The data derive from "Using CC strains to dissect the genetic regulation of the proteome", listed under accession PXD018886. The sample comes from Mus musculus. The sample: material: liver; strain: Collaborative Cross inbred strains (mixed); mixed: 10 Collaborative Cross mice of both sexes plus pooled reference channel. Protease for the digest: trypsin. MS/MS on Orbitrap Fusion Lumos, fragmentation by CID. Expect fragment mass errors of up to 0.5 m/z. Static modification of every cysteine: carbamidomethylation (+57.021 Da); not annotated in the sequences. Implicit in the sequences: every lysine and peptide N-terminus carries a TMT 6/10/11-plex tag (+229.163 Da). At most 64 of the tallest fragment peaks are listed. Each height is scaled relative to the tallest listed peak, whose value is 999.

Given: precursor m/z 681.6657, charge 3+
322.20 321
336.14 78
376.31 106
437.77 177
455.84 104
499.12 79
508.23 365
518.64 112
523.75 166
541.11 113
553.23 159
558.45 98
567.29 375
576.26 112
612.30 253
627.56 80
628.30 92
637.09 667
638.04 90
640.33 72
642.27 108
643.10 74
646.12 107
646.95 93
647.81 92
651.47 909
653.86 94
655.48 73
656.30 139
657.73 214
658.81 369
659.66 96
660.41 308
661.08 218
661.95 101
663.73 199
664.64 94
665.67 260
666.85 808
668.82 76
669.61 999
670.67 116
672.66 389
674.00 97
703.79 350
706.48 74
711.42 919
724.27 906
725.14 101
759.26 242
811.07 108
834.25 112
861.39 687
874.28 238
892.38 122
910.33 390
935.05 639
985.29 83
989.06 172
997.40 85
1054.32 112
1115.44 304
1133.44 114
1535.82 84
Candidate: PDVAVYDGSWSEWFR (prob. 0.99)
PTMs: only the fixed ones
Chemical formula: C93[13C]4H132N21[15N]O27
Theoretical neutral mass: 2041.9737 Da
Cleavages seen: 11 of 14
Annotation:
m/z 322.20: y2
m/z 508.23: y3
m/z 637.09: y4
m/z 724.27: y5
m/z 910.33: y6
m/z 455.84: y6^2+
m/z 997.40: y7
m/z 499.12: y7^2+
m/z 1054.32: y8
m/z 666.85: y10^2+
m/z 612.30: b4
m/z 711.42: b5
m/z 437.77: b6^2+
m/z 523.75: b8^2+
m/z 1133.44: b9
m/z 567.29: b9^2+
m/z 660.41: b10^2+
m/z 703.79: b11^2+
m/z 861.39: b13^2+
m/z 935.05: b14^2+
m/z 892.38: y6-H2O
m/z 518.64: y8-H2O^2+
m/z 576.26: y9-H2O^2+
m/z 657.73: y10-H2O^2+
m/z 558.45: b9-H2O^2+
m/z 651.47: b10-H2O^2+
m/z 759.26: b12-H2O^2+
m/z 638.04: y4 isotope
m/z 725.14: y5 isotope